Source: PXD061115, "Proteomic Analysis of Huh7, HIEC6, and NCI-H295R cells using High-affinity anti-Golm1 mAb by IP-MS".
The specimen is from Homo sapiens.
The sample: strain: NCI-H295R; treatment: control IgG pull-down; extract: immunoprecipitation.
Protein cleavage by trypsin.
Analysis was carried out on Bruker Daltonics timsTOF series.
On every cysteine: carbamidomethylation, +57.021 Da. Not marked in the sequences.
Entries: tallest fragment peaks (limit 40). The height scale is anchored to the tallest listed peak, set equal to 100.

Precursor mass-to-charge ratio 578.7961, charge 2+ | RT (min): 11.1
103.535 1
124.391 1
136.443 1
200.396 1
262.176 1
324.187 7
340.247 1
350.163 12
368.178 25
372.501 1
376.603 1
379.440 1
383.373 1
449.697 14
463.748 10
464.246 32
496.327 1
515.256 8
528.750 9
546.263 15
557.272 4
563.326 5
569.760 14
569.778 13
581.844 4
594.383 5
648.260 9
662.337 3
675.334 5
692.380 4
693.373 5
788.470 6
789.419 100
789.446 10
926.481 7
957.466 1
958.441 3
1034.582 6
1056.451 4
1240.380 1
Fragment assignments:
y4	563.326
y5	692.380
y6	789.419
y7	926.481
y7++	463.748
b3	368.178
y5-NH3	675.334
b3-H2O	350.163
Matches:
  MVHPEYRPK, 0.98
PTMs: none; Calculated monoisotopic mass: 1155.5859 Da; Error: -7.1 ppm; Share of listed intensity explained: 47%; Bonds covered: 4 of 8; Measured neutral mass: 1155.578 Da; Specificity: one end was not made by the enzyme